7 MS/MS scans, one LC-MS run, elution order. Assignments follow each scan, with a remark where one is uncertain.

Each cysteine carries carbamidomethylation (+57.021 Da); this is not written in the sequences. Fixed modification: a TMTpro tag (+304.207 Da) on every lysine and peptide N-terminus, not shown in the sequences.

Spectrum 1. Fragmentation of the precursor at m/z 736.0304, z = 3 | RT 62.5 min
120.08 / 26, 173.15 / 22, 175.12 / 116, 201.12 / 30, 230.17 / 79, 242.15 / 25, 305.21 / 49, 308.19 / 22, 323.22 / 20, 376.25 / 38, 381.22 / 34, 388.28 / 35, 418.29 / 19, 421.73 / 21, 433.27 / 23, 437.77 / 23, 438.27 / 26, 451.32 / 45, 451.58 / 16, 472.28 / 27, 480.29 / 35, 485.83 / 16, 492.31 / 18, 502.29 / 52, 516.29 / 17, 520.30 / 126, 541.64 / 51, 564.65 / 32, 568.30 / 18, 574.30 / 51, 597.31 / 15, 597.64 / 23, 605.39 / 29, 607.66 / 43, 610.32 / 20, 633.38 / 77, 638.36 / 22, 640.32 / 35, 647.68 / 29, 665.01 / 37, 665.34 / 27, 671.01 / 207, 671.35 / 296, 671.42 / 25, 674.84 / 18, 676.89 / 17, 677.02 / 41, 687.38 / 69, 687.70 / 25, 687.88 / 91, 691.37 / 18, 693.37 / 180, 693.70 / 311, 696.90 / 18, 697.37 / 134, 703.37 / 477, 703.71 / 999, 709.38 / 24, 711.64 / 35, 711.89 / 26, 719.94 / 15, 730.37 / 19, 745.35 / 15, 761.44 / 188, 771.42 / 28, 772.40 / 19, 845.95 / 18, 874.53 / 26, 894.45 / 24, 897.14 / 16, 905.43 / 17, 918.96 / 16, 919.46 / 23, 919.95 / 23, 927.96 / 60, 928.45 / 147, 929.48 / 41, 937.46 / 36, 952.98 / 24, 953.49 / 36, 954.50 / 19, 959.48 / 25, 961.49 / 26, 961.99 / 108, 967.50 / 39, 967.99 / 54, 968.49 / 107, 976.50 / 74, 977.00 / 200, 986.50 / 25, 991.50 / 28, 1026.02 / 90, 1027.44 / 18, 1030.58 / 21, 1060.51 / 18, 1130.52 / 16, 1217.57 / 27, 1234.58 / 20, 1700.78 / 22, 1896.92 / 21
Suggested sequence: AGSLQLSSMSAGNSS(+79.97)LRR
Assignment confidence: 45%
Next best: AGSLQLSSMSAGNS(+79.97)SLRR (prob. 40%); AGSLQLSSMS(+79.97)AGNSSLRR (prob. 10%)
The fragments leave the site open.
Matched peaks (best match): 175.12 [y1]; 376.25 [b1]; 433.27 [b2]; 520.30 [b3]; 633.38 [b4]; 761.44 [b5]; 874.53 [b6]; 771.42 [y7-H3PO4]; 421.73 [y8-H3PO4^2]; 929.48 [y9-H3PO4]; 1060.51 [y10-H3PO4]; 1234.58 [y12-H3PO4]; 502.29 [b3-H2O]; 1030.58 [b8-H2O]; 967.50 [b17-H3PO4^2]; 492.31 [a3]; 605.39 [a4]; 703.37 [precursor-H3PO4^3]; 305.21 [intact tag]; 703.71 [precursor-H3PO4^3 iso1]

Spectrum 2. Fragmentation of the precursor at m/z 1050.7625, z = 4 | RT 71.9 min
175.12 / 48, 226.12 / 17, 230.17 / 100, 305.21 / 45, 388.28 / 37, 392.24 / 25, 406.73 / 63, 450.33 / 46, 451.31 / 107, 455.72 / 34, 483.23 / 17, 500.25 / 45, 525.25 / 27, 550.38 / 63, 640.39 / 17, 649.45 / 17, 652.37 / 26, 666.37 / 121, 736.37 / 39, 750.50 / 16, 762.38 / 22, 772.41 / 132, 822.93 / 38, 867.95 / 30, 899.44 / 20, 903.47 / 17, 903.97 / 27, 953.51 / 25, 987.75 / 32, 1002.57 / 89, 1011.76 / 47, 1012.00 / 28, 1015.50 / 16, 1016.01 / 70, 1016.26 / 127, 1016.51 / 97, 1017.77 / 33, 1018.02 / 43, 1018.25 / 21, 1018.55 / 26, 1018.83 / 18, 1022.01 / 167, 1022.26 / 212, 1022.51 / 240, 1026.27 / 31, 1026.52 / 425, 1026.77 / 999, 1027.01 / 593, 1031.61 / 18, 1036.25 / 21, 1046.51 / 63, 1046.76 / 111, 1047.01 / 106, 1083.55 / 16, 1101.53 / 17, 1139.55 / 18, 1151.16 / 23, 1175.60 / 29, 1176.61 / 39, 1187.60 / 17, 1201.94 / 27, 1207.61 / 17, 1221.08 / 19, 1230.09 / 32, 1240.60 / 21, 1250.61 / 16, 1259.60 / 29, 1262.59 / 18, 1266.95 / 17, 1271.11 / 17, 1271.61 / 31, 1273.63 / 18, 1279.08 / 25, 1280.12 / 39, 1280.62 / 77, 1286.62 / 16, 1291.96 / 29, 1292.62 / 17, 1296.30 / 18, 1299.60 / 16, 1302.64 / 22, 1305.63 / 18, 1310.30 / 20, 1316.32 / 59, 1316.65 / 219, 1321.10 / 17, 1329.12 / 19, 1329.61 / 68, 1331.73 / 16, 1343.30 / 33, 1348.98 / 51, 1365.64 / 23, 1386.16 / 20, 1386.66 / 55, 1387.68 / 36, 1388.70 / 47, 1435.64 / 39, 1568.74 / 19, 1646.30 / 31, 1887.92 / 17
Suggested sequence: SQSEYKPDTPQSGLEYSGIQELEDRRS(+79.97)QQR
Assignment confidence: 80%
Next best: n/a
Matched peaks: 175.12 [y1]; 455.72 [y6^2]; 1329.12 [y22^2]; 392.24 [b1]; 736.37 [b4]; 899.44 [b5]; 1331.73 [b6]; 666.37 [b6^2]; 772.41 [b8^2]; 822.93 [b9^2]; 500.25 [y4-H3PO4]; 406.73 [y6-H3PO4^2]; 1280.12 [y22-H3PO4^2]; 1386.16 [y24-H3PO4^2]; 1273.63 [b18-NH3^2]; 1026.27 [precursor-H3PO4^4]; 1046.51 [precursor-NH3^4]; 305.21 [intact tag]; 1046.76 [precursor-NH3^4 iso1]; 1047.01 [precursor-NH3^4 iso2]; 1280.62 [y22-H3PO4^2 iso1]; 1386.66 [y24-H3PO4^2 iso1]

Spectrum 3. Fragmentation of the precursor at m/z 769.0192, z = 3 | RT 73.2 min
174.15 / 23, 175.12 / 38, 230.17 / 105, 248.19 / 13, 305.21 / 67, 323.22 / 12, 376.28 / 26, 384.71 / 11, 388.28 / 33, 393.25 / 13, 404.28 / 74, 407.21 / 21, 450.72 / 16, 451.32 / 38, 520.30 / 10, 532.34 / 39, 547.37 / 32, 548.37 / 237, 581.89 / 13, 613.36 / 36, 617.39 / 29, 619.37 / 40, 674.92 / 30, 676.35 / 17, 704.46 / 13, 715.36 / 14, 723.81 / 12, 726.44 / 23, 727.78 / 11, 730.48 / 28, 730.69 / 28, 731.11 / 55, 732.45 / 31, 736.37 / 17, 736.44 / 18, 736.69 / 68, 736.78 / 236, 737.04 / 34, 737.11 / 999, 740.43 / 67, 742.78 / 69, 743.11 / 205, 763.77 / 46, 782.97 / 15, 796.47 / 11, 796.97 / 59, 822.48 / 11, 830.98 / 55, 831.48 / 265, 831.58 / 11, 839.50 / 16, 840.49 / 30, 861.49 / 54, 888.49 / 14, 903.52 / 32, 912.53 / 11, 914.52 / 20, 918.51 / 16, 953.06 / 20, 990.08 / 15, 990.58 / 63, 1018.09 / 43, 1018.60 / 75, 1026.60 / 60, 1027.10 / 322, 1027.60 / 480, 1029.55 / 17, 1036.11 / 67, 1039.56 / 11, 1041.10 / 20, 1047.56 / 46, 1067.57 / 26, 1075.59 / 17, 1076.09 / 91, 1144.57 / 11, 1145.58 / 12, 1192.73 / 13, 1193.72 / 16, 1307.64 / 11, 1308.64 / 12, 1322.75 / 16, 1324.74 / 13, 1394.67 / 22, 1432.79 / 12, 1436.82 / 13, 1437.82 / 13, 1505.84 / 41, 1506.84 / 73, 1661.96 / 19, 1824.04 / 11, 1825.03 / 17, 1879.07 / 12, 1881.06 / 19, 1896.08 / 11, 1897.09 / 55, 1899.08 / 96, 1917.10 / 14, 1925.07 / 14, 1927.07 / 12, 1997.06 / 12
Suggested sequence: SQSS(+79.97)HSYDDSTLPLIDR
Assignment confidence: 50%
Next best: SQS(+79.97)SHSYDDSTLPLIDR (prob. 35%)
The fragments leave the site open.
Matched peaks (best match): 175.12 [y1]; 613.36 [y5]; 914.52 [y8]; 1029.55 [y9]; 1144.57 [y10]; 1307.64 [y11]; 1394.67 [y12]; 520.30 [b2]; 676.35 [b4-H3PO4]; 407.21 [b5-H3PO4^2]; 450.72 [b6-H3PO4^2]; 736.37 [precursor-H3PO4^3]; 305.21 [intact tag]; 1145.58 [y10 iso1]; 1308.64 [y11 iso1]

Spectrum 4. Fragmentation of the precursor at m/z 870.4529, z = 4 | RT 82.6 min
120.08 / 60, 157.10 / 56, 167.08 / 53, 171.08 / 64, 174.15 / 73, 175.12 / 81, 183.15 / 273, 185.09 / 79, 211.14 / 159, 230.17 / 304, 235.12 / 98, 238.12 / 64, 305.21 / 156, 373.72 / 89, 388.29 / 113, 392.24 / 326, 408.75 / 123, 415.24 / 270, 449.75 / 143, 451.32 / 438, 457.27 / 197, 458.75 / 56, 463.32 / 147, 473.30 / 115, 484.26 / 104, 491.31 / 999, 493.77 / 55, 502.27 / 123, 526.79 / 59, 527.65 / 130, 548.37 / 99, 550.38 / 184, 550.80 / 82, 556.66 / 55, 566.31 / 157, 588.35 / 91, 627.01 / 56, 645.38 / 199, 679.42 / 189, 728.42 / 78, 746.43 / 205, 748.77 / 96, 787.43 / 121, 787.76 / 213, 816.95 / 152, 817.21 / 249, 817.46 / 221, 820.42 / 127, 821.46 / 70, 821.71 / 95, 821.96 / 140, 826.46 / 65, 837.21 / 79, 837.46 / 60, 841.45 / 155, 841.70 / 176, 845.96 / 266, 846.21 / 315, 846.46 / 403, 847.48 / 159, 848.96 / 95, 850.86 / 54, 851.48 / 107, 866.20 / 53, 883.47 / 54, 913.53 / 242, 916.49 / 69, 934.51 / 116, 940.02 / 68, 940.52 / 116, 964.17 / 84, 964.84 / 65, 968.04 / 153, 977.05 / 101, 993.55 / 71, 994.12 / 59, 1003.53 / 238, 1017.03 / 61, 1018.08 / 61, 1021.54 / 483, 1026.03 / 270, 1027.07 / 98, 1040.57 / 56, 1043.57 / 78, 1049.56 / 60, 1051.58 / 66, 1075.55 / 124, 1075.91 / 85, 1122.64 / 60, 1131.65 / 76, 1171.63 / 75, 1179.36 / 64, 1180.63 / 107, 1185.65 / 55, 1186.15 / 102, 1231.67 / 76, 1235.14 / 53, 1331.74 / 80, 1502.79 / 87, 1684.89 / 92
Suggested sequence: SVPGTTSSPLVGDIS(+79.97)PKSS(+79.97)PHEVK
Assignment confidence: 85%
Next best: SVPGTTSSPLVGDIS(+79.97)PKS(+79.97)SPHEVK (prob. 15%)
The fragments leave the site open.
Formula: C128[13C]21H249N31[15N]6O52P2; Error: -4.4 ppm; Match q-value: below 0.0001; Residues the ladder does not order: P3-G4, P9-L10, V11-D13, I14-S15, P16-S19
Matched peaks (best match): 451.32 [y1]; 550.38 [y2]; 679.42 [y3]; 408.75 [y4^2]; 913.53 [y5]; 457.27 [y5^2]; 848.96 [y9^2]; 566.31 [y9^3]; 392.24 [b1]; 491.31 [b2]; 645.38 [b4]; 746.43 [b5]; 847.48 [b6]; 934.51 [b7]; 1021.54 [b8]; 1231.67 [b10]; 1502.79 [b13]; 883.47 [y10-H3PO4^2]; 1026.03 [y13-H3PO4^2]; 1180.63 [y16-H3PO4^2]; 473.30 [b2-H2O]; 728.42 [b5-H2O]; 916.49 [b7-H2O]; 1003.53 [b8-H2O]; 1684.89 [b15-H3PO4]; 463.32 [a2]; 993.55 [a8]; 845.96 [precursor-H3PO4^4]; 157.10 [internal-VG]; 167.08 [internal-SP-H2O]; 183.15 [internal-PL-CO]; 185.09 [internal-SP]; 211.14 [internal-PL]; 235.12 [internal-PH]; 305.21 [intact tag]; 846.21 [precursor-H3PO4^4 iso1]; 846.46 [precursor-H3PO4^4 iso2]

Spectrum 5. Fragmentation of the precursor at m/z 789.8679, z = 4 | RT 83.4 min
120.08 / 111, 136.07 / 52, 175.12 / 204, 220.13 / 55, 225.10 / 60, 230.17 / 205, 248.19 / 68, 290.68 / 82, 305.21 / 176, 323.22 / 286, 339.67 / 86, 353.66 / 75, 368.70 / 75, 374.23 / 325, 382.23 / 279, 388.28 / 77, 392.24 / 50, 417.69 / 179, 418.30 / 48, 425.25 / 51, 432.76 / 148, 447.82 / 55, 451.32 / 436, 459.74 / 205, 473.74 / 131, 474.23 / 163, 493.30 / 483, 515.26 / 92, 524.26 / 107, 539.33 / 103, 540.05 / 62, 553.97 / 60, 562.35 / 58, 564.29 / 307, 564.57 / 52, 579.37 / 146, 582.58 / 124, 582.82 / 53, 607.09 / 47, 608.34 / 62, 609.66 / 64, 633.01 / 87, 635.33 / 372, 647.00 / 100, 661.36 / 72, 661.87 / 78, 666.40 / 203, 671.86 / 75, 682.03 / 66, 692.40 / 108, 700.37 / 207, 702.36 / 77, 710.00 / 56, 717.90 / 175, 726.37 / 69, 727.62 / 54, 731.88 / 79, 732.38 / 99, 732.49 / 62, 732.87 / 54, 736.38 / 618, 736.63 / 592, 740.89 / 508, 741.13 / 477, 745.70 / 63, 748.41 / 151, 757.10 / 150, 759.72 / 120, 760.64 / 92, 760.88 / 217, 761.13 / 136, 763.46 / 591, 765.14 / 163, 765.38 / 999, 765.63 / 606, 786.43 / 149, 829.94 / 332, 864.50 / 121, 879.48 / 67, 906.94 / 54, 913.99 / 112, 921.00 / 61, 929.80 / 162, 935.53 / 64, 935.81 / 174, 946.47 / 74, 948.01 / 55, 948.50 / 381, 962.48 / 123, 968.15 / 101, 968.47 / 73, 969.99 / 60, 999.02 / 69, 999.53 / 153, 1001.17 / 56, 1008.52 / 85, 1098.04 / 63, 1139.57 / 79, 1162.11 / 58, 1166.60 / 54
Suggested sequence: GSDALS(+79.97)ETSS(+79.97)VSHIEDLEKVER
Assignment confidence: 70%
Next best: GSDALS(+79.97)ETS(+79.97)SVSHIEDLEKVER (prob. 20%)
The fragments leave the site open.
Matched peaks (best match): 175.12 [y1]; 539.33 [y6^2]; 661.36 [y8^2]; 717.90 [y9^2]; 786.43 [y10^2]; 829.94 [y11^2]; 879.48 [y12^2]; 564.29 [b3]; 635.33 [b4]; 748.41 [b5]; 913.99 [y13-H3PO4^2]; 946.47 [b7-H3PO4]; 765.38 [precursor-H3PO4^4]; 305.21 [intact tag]; 661.87 [y8^2 iso1]; 765.63 [precursor-H3PO4^4 iso1]

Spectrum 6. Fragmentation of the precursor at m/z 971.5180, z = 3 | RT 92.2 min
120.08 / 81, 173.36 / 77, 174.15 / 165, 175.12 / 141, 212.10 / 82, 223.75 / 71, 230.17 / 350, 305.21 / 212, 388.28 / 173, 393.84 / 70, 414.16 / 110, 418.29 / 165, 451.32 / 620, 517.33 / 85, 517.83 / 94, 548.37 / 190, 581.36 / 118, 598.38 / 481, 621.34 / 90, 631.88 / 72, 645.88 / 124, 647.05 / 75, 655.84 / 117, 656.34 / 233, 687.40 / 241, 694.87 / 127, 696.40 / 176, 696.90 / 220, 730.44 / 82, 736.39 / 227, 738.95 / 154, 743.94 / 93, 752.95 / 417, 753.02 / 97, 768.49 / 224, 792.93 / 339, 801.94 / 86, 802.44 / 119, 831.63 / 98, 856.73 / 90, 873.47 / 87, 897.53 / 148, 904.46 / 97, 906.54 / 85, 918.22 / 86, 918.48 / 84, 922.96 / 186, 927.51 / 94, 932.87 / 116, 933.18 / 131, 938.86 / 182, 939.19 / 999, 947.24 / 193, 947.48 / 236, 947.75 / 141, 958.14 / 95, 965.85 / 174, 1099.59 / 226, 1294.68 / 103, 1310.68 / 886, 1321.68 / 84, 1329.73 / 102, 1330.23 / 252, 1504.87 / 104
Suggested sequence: LKNS(+79.97)QETIPNSDEGIFK
Assignment confidence: 99%
Next best: n/a
Formula: C107[13C]21H210N25[15N]6O42P; Error: -6.6 ppm; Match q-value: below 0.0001; Residues the ladder does not order: K2-E6, T7-I8, P9-N10, S11-D12, G14-I15
Matched peaks: 451.32 [y1]; 598.38 [y2]; 768.49 [y4]; 897.53 [y5]; 1099.59 [y7]; 1310.68 [y9]; 655.84 [y9^2]; 418.29 [b1]; 694.87 [b6^2]; 801.94 [b8^2]; 581.36 [y2-NH3]; 517.33 [b4-H3PO4^2]; 621.34 [b5-H2O^2]; 645.88 [b6-H3PO4^2]; 696.40 [b7-H3PO4^2]; 736.39 [b7-H2O^2]; 752.95 [b8-H3PO4^2]; 792.93 [b8-H2O^2]; 938.86 [precursor-H3PO4^3]; 212.10 [internal-PN]; 414.16 [internal-PNSD]; 120.08 [imm. F]; 305.21 [intact tag]; 517.83 [b4-H3PO4^2 iso1]; 696.90 [b7-H3PO4^2 iso1]; 802.44 [b8^2 iso1]

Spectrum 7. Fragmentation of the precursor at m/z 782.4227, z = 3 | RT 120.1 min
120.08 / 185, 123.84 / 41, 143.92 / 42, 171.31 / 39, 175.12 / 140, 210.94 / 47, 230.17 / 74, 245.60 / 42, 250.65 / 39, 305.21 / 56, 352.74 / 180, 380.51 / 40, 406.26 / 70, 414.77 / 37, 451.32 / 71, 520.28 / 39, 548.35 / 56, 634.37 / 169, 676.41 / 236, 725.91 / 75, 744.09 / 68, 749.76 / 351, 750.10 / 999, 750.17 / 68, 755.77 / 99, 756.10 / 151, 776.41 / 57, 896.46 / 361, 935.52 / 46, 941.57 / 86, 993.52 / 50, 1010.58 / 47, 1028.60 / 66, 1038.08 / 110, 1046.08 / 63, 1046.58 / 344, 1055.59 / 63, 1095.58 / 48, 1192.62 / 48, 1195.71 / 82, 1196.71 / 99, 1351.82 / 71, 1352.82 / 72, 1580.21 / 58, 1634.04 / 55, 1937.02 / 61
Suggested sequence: TLDFDPLLSPAS(+79.97)PKR
Assignment confidence: 98%
Next best: n/a
Formula: C91[13C]14H172N21[15N]4O32P; Error: -9.6 ppm; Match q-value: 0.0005; Residues the ladder does not order: L2-D3, F4-D5, P6-S9, P10-S12, P13-K14
Matched peaks: 175.12 [y1]; 352.74 [y3^2]; 520.28 [y6^2]; 406.26 [b1]; 634.37 [b3]; 896.46 [b5]; 941.57 [y6-H3PO4]; 1028.60 [y7-H3PO4]; 1351.82 [y10-H3PO4]; 676.41 [y10-H3PO4^2]; 749.76 [precursor-H3PO4^3]; 120.08 [imm. F]; 305.21 [intact tag]; 1352.82 [y10-H3PO4 iso1]

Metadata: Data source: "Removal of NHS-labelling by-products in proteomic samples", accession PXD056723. Species in the dataset: Homo sapiens and Bos taurus. Sample details: strain: Expi293; material: cell line tryptic peptides; treatment: pooled quench conditions; extract: phosphopeptide enriched (Zr IMAC); pooled channels: Tris, hydroxylamine, methylamine quench. The peptides result from digestion with trypsin. Spectra were acquired by HCD fragmentation; the instrument was Orbitrap Ascend.